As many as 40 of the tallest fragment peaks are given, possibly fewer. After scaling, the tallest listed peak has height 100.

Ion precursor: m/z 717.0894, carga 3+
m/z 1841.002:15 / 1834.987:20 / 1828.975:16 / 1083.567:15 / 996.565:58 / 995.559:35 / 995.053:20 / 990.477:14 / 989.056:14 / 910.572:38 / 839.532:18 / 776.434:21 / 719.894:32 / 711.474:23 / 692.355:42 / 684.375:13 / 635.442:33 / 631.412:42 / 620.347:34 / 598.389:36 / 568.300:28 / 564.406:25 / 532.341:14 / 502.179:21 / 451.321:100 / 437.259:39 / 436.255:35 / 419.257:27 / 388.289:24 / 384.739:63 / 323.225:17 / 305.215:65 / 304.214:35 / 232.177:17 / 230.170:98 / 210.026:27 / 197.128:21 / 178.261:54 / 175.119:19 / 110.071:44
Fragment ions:
305.215	intact tag
419.257	b1
451.321	y1
598.389	y2
620.347	b6²⁺
684.375	b8²⁺
692.355	b4
711.474	y3
719.894	b9²⁺
776.434	b10²⁺
839.532	y5
910.572	y6
ID: [TMTpro]-NGTDK[TMTpro]DAGALFK[TMTpro] (0.99)
Modified residues: a TMTpro tag on the N-terminus, a TMTpro tag on K5 and a TMTpro tag on K12 | Elemental formula: C77[13C]21H160N18[15N]6O28 | Theoretical neutral mass: 2148.2361 Da | Mass error: +4.8 ppm | Backbone bonds with an ion: 8 of 11 | Organism: Mus musculus | Order not fixed by the main ion series: G2-D4, K5-D6

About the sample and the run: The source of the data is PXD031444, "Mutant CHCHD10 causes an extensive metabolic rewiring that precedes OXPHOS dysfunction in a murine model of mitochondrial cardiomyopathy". The sample under study is from Mus musculus. enzyme=trypsin. Instrument: Orbitrap Fusion Lumos; fragmentation: HCD.